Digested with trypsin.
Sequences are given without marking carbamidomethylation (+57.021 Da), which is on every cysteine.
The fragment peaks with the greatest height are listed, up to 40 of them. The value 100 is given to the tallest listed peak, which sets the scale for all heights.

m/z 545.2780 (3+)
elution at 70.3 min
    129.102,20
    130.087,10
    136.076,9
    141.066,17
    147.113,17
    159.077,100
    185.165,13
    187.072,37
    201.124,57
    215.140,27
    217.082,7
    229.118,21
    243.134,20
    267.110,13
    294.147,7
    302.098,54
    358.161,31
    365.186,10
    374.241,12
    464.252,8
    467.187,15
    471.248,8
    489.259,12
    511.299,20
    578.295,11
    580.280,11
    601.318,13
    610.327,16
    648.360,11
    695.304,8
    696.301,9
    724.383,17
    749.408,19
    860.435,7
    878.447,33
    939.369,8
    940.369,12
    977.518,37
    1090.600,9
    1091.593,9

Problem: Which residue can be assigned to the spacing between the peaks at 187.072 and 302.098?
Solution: Here the gap is 115.026, a match for aspartate (D) with its residue mass of 115.027.

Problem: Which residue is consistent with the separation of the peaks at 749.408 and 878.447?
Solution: The difference is 129.039, which corresponds to glutamate (E), residue mass 129.043.

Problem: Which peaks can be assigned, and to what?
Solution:
ion	m/z
y1 +K	147.113
y3 +NL	374.241
y4 +H	511.299
y5 +H	648.360
y6 +T	749.408
y7 +E	878.447
y8 +V	977.518
y8^2	489.259
y9 +I	1090.600
y10^2 +E	610.327
y12^2 +DI	724.383
b2 +DA	187.072
b3 +D	302.098
y1-H2O	129.102
y1-NH3	130.087
y7-H2O	860.435
y10-H2O^2	601.318
a2	159.077
DI-CO internal	201.124
IE-CO internal	215.140
DI internal	229.118
IE internal	243.134
DIE internal	358.161
DIEI internal	471.248

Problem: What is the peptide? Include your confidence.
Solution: DADIEIVETHHNLK [0.99]
Looks chimeric with: HEEALDEDLNVAM[Oxidation]K, charge 3, m/z 543.92; its peaks: b2 267.110, y2 294.147, y3 365.186, y4 464.252, b4 467.187, y5 578.295, b6 695.304, b8 939.369